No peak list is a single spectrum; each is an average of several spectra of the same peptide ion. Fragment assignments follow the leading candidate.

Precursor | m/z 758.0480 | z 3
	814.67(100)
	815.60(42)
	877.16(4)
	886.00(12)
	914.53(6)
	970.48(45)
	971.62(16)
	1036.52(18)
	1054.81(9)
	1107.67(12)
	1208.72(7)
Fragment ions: 814.67 = y(8), 815.60 = y(8) isotope, 970.48 = y(10), 971.62 = y(10) isotope, 1036.52 = b(7), 1107.67 = y(11)
Candidates, best first:
  [iTRAQ8plex]-GTNEC[Carbamidomethyl]GIEHGVVAGLPSDR, probability 60%

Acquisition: The sample material stems from Arabidopsis thaliana. Fragmentation = CID. Expect fragment mass errors of up to 0.5 m/z.